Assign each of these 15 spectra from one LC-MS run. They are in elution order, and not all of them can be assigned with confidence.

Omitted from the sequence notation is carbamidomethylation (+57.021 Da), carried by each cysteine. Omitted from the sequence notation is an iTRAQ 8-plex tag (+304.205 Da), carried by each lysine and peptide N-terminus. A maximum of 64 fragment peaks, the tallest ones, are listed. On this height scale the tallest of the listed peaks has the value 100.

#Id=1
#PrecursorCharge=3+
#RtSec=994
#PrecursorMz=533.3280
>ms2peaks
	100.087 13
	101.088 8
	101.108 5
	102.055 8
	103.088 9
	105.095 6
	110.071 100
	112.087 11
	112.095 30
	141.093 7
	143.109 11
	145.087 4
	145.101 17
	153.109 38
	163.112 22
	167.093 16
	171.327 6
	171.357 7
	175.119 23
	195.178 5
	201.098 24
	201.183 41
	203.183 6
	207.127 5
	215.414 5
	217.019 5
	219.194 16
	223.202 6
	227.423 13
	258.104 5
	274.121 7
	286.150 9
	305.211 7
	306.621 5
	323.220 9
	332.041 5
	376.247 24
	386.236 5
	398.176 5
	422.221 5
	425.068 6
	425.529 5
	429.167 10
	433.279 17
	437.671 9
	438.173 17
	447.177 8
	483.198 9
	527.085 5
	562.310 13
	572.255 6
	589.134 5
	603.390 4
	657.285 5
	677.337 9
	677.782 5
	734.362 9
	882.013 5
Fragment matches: none
First choice: no confident match

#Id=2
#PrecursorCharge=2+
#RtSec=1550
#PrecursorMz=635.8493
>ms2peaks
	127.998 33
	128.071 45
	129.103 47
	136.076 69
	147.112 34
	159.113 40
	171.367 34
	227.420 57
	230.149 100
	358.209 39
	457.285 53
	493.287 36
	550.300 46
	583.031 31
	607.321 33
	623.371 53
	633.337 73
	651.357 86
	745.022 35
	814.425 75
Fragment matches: none
First choice: unassigned

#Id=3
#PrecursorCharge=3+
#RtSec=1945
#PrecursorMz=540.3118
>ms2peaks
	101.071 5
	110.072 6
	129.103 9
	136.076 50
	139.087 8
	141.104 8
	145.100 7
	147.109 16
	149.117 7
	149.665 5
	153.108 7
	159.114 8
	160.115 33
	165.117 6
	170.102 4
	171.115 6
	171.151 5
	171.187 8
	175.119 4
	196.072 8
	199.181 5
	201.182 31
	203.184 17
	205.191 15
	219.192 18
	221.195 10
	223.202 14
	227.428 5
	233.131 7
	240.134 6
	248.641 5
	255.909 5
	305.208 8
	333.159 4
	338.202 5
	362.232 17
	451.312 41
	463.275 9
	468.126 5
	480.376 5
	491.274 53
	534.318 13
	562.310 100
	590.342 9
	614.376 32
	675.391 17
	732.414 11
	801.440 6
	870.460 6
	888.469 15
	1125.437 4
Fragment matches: 136.076 (Imm-Y), 362.232 (b1), 451.312 (y1), 463.275 (a2), 491.274 (b2), 534.318 (a3), 562.310 (b3), 614.376 (y2), 675.391 (b4), 732.414 (b5), 801.440 (b6-18), 888.469 (b7-18)
First choice: GEALGSSVYK, 0.95
Mass error: -3.2 ppm | Bond coverage: 7 of 9

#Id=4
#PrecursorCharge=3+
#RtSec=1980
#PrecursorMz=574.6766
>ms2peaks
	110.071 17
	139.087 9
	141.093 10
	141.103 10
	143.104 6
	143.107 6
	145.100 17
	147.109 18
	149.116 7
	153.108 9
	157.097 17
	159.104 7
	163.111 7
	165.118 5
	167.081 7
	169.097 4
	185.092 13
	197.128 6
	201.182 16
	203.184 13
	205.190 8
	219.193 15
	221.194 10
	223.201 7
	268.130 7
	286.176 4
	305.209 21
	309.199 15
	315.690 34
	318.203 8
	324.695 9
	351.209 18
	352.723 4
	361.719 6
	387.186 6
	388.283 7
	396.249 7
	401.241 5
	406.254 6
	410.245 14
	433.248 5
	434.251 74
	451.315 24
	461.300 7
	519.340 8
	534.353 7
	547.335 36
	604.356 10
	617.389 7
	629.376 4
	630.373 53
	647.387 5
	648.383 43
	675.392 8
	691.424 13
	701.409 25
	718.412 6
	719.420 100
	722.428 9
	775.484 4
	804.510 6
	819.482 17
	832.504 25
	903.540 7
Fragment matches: 305.209 (cleaved tag), 309.199 (y3-18(2+)), 318.203 (y3(2+)), 361.719 (y4(2+)), 401.241 (y5-18(2+)), 410.245 (y5(2+)), 451.315 (y1), 617.389 (y3-18), 722.428 (y4), 819.482 (y5)
First choice: SMVPIAPSSPK, 0.45

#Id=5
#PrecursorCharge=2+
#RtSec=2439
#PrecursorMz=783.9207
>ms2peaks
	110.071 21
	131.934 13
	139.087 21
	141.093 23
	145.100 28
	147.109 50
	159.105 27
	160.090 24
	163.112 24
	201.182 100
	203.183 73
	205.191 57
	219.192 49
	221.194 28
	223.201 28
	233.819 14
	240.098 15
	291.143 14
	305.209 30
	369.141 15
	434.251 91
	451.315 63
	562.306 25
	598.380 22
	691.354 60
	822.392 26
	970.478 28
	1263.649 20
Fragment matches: 305.209 (cleaved tag), 434.251 (b1), 451.315 (y1), 562.306 (b2), 598.380 (y2), 691.354 (b3), 822.392 (b4)
First choice: EQEMFFK, 0.90
Mass error: -6.7 ppm | Bond coverage: 6 of 6

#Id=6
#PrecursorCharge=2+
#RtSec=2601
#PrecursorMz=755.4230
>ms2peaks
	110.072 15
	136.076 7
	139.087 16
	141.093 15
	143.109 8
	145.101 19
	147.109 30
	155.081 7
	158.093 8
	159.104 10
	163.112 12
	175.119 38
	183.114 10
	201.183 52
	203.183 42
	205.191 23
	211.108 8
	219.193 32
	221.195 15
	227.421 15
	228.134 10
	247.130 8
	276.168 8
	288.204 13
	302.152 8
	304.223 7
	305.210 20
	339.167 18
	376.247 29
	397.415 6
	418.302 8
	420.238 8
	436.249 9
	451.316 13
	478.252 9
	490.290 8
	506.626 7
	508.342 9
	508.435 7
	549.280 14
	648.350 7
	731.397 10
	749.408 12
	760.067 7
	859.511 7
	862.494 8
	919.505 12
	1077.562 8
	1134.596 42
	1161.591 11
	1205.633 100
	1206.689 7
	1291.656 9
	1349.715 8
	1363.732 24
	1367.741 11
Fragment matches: 158.093 (y1-17), 175.119 (y1), 276.168 (y2), 305.210 (cleaved tag), 376.247 (b1), 478.252 (y4), 490.290 (b3), 549.280 (y5), 648.350 (y6), 731.397 (b6-18), 749.408 (b6), 862.494 (b7), 919.505 (y9), 1077.562 (y11), 1134.596 (y12)
First choice: AGGTASIVAAMTR, 0.99
Mass error: +1.8 ppm | Bond coverage: 10 of 12

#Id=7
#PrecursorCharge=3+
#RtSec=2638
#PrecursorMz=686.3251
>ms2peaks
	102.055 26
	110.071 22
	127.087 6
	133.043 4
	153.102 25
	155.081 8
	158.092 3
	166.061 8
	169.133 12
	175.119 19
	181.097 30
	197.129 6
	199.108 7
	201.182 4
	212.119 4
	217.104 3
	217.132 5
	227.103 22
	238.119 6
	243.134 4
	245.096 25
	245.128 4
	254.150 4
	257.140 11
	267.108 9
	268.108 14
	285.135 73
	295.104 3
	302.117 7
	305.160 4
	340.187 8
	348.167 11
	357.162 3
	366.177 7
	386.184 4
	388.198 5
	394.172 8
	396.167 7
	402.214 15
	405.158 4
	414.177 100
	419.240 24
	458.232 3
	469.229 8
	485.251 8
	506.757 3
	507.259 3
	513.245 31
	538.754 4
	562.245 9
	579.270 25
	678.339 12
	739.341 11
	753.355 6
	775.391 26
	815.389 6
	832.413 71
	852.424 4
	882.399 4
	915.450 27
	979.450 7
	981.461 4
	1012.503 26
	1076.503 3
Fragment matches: none
First choice: no reliable match

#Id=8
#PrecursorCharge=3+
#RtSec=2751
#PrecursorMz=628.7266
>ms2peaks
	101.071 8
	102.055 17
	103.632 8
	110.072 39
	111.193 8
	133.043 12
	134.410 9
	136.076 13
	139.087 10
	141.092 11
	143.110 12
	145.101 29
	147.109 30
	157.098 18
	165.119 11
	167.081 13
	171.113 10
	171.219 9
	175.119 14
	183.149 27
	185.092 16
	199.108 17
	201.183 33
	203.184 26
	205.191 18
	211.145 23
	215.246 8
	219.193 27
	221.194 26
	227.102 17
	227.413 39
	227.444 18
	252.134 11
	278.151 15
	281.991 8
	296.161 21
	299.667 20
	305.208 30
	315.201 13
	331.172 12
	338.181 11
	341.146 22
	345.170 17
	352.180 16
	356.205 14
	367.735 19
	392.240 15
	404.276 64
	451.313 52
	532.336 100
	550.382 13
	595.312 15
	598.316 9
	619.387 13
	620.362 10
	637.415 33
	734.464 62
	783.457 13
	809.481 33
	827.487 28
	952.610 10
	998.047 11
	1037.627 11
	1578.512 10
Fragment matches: 101.071 (Imm-Q), 305.208 (cleaved tag), 367.735 (y4(2+)), 404.276 (b1), 451.313 (y1), 532.336 (b2), 550.382 (y2), 619.387 (y9-18(2+)), 637.415 (y3), 734.464 (y4), 809.481 (b5-18), 827.487 (b5), 1037.627 (b7)
First choice: VQPPTPLLPSVK, 0.98
Mass error: -6.7 ppm | Bond coverage: 8 of 11

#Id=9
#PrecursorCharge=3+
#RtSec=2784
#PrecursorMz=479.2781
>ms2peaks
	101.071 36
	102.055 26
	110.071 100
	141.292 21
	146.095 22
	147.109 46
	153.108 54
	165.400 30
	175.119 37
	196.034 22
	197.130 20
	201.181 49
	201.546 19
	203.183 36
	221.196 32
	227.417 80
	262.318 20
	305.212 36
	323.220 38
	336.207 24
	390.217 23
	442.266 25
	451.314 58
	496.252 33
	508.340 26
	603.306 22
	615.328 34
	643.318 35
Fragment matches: none
First choice: none found

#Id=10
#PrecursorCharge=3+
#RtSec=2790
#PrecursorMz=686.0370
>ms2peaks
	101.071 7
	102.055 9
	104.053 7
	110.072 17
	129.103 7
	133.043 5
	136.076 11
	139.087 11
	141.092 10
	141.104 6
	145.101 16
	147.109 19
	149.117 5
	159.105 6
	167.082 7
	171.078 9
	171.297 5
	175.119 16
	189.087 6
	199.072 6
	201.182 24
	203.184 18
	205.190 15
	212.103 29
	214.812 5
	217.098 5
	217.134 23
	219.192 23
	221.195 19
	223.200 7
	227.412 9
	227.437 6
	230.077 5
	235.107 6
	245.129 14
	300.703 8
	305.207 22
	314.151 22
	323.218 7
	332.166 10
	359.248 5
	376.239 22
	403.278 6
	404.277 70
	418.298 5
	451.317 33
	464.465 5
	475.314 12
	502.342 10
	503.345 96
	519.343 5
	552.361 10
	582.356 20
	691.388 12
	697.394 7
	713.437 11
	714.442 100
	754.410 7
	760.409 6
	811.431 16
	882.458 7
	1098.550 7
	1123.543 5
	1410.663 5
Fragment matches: 102.055 (Imm-E), 104.053 (Imm-M), 230.077 (GGD internal), 404.277 (b1), 451.317 (y1), 503.345 (b2), 582.356 (y2), 697.394 (y3), 714.442 (b4), 754.410 (y4), 811.431 (y5), 882.458 (y6), 1098.550 (y8)
First choice: VVPNPFSEAGGDMK, 0.99
Mass error: -1.4 ppm | Bond coverage: 10 of 13

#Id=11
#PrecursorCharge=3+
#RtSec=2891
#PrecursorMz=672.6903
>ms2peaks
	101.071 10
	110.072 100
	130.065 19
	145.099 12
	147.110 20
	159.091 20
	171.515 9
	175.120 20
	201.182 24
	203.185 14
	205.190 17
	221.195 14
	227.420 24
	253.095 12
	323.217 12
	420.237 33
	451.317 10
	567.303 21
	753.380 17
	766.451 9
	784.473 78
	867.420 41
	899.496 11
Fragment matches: 110.072 (Imm-H), 159.091 (Imm-W), 175.120 (y1), 420.237 (b1), 567.303 (b2), 753.380 (b3), 766.451 (y7-18), 784.473 (y7), 867.420 (b4), 899.496 (y8)
First choice: DFWNLHDPTALNIR, 0.95
Mass error: -2.0 ppm | Bond coverage: 7 of 13

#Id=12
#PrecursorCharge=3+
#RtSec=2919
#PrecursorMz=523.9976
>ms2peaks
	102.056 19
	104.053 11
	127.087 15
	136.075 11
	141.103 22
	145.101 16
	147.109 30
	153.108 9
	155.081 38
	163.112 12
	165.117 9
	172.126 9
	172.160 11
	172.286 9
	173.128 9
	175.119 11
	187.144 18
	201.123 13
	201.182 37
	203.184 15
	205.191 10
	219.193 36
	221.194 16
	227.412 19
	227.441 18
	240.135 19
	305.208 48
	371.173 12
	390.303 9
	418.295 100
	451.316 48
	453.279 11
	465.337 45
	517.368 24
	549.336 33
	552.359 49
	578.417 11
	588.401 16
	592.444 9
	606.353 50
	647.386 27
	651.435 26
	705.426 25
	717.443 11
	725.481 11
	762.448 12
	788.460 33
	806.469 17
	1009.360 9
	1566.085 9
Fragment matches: 104.053 (Imm-M), 390.303 (a1), 418.295 (b1), 451.316 (y1), 549.336 (b2), 552.359 (y2), 606.353 (b3), 651.435 (y3), 705.426 (b4), 788.460 (b5-18), 806.469 (b5)
First choice: IMGVTLVTK, 0.99
Mass error: -4.8 ppm | Bond coverage: 8 of 8

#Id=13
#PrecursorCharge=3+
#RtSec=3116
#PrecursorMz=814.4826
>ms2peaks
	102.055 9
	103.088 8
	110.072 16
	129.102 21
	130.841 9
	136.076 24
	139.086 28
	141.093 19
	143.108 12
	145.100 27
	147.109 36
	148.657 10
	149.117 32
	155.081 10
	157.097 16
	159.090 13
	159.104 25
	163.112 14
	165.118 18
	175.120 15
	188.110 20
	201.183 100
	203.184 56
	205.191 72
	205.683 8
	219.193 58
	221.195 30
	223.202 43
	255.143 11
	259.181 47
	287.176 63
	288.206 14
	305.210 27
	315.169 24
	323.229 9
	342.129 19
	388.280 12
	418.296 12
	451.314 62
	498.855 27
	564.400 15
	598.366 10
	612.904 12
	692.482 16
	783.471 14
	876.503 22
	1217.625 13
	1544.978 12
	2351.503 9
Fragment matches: none
First choice: no confident match

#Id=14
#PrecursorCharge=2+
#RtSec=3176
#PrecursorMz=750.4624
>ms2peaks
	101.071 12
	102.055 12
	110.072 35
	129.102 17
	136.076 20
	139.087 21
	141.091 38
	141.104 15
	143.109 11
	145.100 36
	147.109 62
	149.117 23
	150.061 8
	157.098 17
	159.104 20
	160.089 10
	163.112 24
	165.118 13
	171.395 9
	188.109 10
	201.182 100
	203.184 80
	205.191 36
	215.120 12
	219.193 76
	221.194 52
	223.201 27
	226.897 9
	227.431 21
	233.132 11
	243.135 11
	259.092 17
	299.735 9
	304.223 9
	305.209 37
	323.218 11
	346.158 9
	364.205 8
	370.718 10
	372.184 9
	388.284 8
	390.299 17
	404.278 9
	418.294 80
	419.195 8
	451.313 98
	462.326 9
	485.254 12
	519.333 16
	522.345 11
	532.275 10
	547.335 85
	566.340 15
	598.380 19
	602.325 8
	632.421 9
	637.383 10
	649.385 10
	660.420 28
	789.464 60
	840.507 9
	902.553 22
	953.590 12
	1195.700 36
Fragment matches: 102.055 (Imm-E), 305.209 (cleaved tag), 390.299 (a1), 418.294 (b1), 451.313 (y1), 485.254 (EIEL internal), 519.333 (a2), 547.335 (b2), 598.380 (y2), 632.421 (a3), 660.420 (b3), 789.464 (b4), 840.507 (y4), 902.553 (b5), 953.590 (y5)
First choice: LEIELFK, 0.80

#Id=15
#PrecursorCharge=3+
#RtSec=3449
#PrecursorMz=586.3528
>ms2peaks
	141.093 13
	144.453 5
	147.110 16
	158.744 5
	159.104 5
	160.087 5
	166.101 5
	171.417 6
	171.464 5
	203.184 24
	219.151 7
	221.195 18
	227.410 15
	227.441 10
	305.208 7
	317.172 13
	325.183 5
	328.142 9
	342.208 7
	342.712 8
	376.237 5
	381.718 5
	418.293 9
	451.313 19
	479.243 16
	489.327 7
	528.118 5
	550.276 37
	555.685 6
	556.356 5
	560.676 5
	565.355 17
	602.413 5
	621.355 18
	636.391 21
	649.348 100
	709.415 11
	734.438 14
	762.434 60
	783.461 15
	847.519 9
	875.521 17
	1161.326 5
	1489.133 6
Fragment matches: none
First choice: no peptide assigned

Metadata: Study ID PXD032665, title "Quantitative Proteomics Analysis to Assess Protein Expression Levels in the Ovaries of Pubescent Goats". Sample: Capra hircus. The sample: strain: Anhui white goat; material: ovary; itraq mix: prepubertal and pubertal ovaries. Digestion of the proteins employed trypsin. Data were collected on Q Exactive HF.